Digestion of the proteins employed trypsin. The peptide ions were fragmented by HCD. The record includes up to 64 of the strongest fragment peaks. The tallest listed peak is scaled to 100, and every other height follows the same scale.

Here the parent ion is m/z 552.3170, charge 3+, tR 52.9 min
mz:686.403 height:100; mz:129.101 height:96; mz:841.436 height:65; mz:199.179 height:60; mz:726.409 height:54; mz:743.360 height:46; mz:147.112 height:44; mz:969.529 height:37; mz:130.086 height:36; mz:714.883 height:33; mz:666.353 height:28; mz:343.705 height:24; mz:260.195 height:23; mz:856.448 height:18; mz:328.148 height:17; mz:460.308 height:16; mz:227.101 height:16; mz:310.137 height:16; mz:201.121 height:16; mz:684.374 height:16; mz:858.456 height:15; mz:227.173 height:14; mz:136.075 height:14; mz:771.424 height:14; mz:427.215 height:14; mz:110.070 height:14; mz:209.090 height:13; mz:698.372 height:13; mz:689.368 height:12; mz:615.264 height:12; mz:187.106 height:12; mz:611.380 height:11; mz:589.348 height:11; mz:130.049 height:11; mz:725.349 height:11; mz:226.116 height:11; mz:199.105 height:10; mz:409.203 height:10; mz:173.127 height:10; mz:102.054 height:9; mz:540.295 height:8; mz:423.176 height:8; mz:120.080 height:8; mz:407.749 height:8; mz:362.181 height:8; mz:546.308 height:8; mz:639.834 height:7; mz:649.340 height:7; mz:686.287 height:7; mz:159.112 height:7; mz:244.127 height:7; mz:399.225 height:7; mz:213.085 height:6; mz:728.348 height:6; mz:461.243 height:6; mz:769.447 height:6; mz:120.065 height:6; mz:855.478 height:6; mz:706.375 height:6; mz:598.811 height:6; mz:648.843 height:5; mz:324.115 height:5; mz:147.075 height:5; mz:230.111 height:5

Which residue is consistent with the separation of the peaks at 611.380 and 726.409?
With a residue mass of 115.027, aspartate (D) matches the gap of 115.029.

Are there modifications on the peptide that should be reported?
No modification to report.

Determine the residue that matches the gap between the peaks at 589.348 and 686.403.
gap=97.055; residue=proline (P); residue mass=97.053

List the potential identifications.
LILRDDDKPETVLK, probability 0.99

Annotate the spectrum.
147.112 = y1 | 260.195 = y2 | 460.308 = y4 | 589.348 = y5 | 686.403 = y6 | 343.705 = y6++ | 407.749 = y7++ | 714.883 = y12++ | 771.424 = y13++ | 227.173 = b2 | 611.380 = b5 | 726.409 = b6 | 841.436 = b7 | 969.529 = b8 | 648.843 = b11++ | 698.372 = b12++ | 129.101 = y1-H2O | 130.086 = y1-NH3 | 649.340 = y11-H2O++ | 706.375 = y12-NH3++ | 639.834 = b11-H2O++ | 689.368 = b12-H2O++ | 199.179 = a2 | 546.308 = parent-H2O+++ | 173.127 = internal TV-CO | 199.105 = internal PE-CO | 201.121 = internal TV | 209.090 = internal PE-H2O | 227.101 = internal PE | 244.127 = internal DK | 310.137 = internal PET-H2O | 328.148 = internal PET | 427.215 = internal PETV | 540.295 = internal PETVL | 102.054 = imm(E)

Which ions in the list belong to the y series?
y1, y2, y4, y5, y6, y7, y12 and y13.

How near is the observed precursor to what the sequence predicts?
Since the calculated m/z is 552.3173, the error works out to -0.6 ppm.

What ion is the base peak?
m/z 686.403 is assigned as y6, that is, the last 6 residues (PETVLK), charge 1+.

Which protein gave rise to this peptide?
Adenylate kinase (adk, A0ABX6JBR7), residues 157 to 170.